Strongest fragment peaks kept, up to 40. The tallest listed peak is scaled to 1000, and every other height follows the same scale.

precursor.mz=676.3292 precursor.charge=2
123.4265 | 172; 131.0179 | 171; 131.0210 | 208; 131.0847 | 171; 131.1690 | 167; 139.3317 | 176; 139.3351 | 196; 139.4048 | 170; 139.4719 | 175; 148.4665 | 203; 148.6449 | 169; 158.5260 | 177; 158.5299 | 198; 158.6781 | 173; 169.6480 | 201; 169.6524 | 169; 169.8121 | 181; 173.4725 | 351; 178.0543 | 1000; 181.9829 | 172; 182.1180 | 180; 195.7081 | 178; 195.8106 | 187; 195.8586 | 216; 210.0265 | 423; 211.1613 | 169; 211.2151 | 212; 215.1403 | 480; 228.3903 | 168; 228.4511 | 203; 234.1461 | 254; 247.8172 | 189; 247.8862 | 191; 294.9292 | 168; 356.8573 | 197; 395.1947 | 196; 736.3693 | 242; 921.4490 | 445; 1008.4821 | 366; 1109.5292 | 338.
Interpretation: ELTSGQC[+57.0215]TQLSK
P(correct): 0.90
Also possible: n/a
Modified residues: carbamidomethylation on C7; Elemental formula: C54H94N16O22S; Mass error: -0.8 ppm; Bond coverage: 5 of 11; Protein: Small soluble cyt c (naxL, Q1Q7P4); Location: 50-61; Neutral mass: 1350.644 Da; Residues whose order the peaks leave open: E1-L2, G5-Q6, C7-L10, S11-K12
Annotated peaks: 234.15 (y2) | 736.37 (y6) | 921.45 (y8) | 1008.48 (y9) | 1109.53 (y10) | 215.14 (a2)

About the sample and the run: Species of origin: Candidatus Kuenenia stuttgartensis. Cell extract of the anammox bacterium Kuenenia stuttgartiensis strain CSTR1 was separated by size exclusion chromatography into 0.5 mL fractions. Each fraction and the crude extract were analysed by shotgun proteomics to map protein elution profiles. Experimental condition: run type: fraction series; strain: CSTR1; material: cell extract; extract: size exclusion fraction F18 (0.5 mL); fraction: F18. The sample was digested using trypsin. Which instrument and fragmentation? Orbitrap Fusion and HCD.